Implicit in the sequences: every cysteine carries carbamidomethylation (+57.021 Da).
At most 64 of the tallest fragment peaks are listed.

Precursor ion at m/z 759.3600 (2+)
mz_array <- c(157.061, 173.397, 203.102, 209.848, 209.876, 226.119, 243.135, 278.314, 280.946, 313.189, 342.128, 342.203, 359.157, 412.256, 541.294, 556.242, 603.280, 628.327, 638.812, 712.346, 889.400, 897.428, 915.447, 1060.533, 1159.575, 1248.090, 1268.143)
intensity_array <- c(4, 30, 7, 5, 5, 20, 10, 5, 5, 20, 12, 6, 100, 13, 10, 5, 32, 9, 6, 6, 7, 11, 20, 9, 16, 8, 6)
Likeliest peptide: ELVASETGQPFPQD (fairly confident, 90%)
Elemental formula: C66H100N16O25
Error: +0.6 ppm
Matched intensity: 60%
Bond coverage: 5 of 13
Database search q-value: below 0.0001
Protein match: Pyruvate, phosphate dikinase (ppdK, A0A0D8FS54)
Location: 187-200
Species: Ferrimicrobium acidiphilum
Observed mass: 1516.705 Da
Cleavage: one end was not made by the enzyme
Residues the ladder does not order: E1-L2, A4-E6, T7-Q9, P10-F11, P12-D14
Assignments:
ion	m/z
y3	359.157
y5	603.280
y8	889.400
b2	243.135
b3	342.203
b9	915.447
b11	1159.575
y3-NH3	342.128
b9-H2O	897.428
int. QP	226.119

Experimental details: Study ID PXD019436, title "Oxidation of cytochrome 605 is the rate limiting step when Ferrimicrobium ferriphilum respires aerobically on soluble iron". The sample analysed here came from Ferrimicrobium acidiphilum DSM 19497. Sample details: run type: fraction series; strain: DSM 19497; material: cells; fraction: basic reverse phase fraction 04. Protease for the digest: trypsin. Note that the data were acquired on Orbitrap Fusion with HCD fragmentation.